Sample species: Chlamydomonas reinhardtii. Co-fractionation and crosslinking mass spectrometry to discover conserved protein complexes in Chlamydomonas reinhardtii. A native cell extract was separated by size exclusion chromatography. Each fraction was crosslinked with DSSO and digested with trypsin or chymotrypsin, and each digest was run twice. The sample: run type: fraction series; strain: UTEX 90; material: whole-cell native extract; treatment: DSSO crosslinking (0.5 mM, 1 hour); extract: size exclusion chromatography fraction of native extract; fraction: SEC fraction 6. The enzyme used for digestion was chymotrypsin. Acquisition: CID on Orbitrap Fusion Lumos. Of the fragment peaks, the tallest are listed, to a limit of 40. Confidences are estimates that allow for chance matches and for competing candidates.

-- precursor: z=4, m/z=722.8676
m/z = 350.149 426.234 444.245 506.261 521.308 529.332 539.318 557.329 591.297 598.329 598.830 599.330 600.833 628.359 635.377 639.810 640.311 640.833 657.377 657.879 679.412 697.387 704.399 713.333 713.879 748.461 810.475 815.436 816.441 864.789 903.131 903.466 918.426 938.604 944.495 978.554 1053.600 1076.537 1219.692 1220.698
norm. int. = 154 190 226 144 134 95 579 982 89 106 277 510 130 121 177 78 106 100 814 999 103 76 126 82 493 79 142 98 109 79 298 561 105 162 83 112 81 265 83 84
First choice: LLADVVVTEIPEKEKAPAPAAGGGDYDY [60%]
Precursor neutral mass: 2887.441 Da
Interpreted peaks: 864.789 [b26+++]; 903.131 [b27+++]; 903.466 [b27+++ iso1]; 918.426 [y18++]